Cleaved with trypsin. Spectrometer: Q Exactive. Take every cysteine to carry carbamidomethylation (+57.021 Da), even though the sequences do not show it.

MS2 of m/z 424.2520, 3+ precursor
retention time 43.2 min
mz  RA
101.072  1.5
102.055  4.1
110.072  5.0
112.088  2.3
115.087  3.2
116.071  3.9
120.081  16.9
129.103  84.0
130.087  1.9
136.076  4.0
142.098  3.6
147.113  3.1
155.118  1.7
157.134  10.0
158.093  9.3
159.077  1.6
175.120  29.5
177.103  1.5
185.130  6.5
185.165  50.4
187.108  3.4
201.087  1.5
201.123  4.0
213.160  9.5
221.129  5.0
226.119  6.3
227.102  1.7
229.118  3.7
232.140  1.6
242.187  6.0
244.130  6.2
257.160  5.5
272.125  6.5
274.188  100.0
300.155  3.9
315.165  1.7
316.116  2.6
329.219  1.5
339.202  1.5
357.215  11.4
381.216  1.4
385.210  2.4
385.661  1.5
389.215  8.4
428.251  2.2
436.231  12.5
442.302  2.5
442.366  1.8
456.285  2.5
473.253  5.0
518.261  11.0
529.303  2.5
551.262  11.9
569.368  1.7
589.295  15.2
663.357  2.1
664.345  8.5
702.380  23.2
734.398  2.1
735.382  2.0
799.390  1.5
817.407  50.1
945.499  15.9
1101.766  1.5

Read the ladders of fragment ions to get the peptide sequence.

Converting the precursor at m/z 424.2520 (3+) to neutral mass gives 1269.734 Da.

We read the y series from the C-terminus, starting from water plus a proton (19.018):
y1 175.120: +156.102 = R
y2 274.188: +99.068 = V
y3 389.215: +115.027 = D
y4 518.261: +129.046 = E
y5 589.295: +71.034 = A
y6 702.380: +113.085 = L/I
y7 817.407: +115.027 = D
y8 945.499: +128.092 = K
From the last y ion to the whole peptide (MH+): 325.24 = an unresolved gap

The b ions, taken from the N-terminus, build up from a proton (1.007):
b2 213.160: +212.153 = maybe L/I + V; order not shown
b(n) 569.368: +356.208 = an unresolved gap

Between the cleavages of b 213.160 and y 945.499, by the precursor mass: 113.09 = L/I

Reading, N- to C-terminus: [212.153 Da]LKDLAEDVR (unresolved stretches are given as masses). Leu and Ile weigh the same, so both are written L.

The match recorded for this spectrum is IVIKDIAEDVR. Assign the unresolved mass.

212.153: IV, 212.152 by calculation
The peptide's calculated mass is 1269.729 Da.

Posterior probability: 0.99
Peak labels:
- y1, 175.120
- y2, 274.188
- y3, 389.215
- y4, 518.261
- y5, 589.295
- y6, 702.380
- y7, 817.407
- y8, 945.499
- y8^2, 473.253
- b2, 213.160
- b5, 569.368
- y1-17, 158.093
- y2-17, 257.160
- y7-18, 799.390
- a2, 185.165
- int(IA-28), 157.134
- int(IA), 185.130
- int(AE), 201.087
- int(DI-28), 201.123
- int(DI), 229.118
- int(IK), 242.187
- int(KD), 244.130
- int(DIA), 300.155
- int(AED), 316.116
- int(IKD), 357.215
- int(KDIA), 428.251
- int(VIKD), 456.285
- Imm-E, 102.055
- Imm-R-17, 112.088